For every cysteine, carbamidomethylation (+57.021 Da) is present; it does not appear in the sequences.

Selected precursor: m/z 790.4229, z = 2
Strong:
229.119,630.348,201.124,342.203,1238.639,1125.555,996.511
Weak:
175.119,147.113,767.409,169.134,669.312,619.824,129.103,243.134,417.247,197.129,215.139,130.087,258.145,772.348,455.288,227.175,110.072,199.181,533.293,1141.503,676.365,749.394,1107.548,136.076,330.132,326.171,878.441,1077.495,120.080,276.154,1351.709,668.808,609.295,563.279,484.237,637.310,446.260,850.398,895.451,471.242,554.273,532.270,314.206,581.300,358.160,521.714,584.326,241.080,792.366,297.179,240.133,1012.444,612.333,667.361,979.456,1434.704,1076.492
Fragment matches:
147.11 → y1
276.15 → y2
446.26 → y4
533.29 → y5
630.35 → y6
767.41 → y7
996.51 → y9
1125.56 → y10
563.28 → y10++
1238.64 → y11
619.82 → y11++
676.37 → y12++
229.12 → b2
342.20 → b3
455.29 → b4
584.33 → b5
129.10 → y1-H2O
130.09 → y1-NH3
258.15 → y2-H2O
612.33 → y6-H2O
749.39 → y7-H2O
878.44 → y8-NH3
1107.55 → y10-H2O
554.27 → y10-H2O++
667.36 → b6-H2O
201.12 → a2
314.21 → a3
199.18 → LI-CO internal
215.14 → LE-CO internal
227.18 → LI internal
243.13 → LE internal
110.07 → imm. H
Matches:
- DLILETQHPSGLEK - 99%
PTMs: none; Formula: C69H114N18O24; Monoisotopic mass: 1578.8253 Da; Error: +3.7 ppm; Share of listed intensity explained: 73%; Protein match: Ig-like domain-containing protein (HERILL_LOCUS3798, A0A7R8UGW0); Residues: 1390-1403; Measured neutral mass: 1578.831 Da

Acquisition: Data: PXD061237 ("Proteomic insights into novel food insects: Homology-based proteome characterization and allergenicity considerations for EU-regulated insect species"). Recorded for this sample: material: dried whole insect powder. Proteins were subjected to digestion with trypsin. The data come from Q Exactive HF.